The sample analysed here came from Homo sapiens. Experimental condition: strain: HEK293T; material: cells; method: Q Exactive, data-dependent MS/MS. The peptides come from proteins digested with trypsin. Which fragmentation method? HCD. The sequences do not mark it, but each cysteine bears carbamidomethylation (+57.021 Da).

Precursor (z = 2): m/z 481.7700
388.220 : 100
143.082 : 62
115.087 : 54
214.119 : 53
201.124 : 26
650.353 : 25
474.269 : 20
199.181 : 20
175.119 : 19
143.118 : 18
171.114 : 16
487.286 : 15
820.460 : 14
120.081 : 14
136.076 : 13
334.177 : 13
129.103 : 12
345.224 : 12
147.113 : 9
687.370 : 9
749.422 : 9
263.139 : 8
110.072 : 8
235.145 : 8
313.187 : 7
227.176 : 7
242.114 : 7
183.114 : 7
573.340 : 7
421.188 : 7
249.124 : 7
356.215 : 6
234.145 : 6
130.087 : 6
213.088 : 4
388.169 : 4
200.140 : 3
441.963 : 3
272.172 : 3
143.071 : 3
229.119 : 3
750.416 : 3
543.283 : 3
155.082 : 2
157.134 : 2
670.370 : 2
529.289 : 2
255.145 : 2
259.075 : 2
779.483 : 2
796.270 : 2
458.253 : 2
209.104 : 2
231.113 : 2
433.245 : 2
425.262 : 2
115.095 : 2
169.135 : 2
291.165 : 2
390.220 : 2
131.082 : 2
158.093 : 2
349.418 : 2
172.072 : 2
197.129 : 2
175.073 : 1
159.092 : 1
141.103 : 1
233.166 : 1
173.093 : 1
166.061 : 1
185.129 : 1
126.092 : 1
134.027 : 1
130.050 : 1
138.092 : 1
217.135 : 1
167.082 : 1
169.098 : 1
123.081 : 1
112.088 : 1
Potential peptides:
1) [Carbamyl]-VAVYVPGSK (99%)
Elemental formula: C44H71N11O13; Calculated mass: 961.5233 Da; Share of listed intensity explained: 65%; Bonds covered: 8 of 8; Protein match: Eukaryotic translation initiation factor 2A (EIF2A, Q9BY44); Protein positions: 184-192; Taxon: Homo sapiens; Neutral mass: 961.525 Da
Fragment assignments:
388.22: y4
143.08: b1
115.09: a1
214.12: b2
650.35: y6
143.12: AV-CO internal
171.11: AV internal
487.29: y5
820.46: y8
136.08: imm Y
334.18: AVY internal
129.10: y1-H2O
147.11: y1
749.42: y7
263.14: VY internal
235.15: y5-H2O^2
313.19: b3
242.11: PGS internal
234.15: y2
130.09: y1-NH3
155.08: PG internal
433.25: AVYV internal
169.14: VP-CO internal
291.17: y3
197.13: VP internal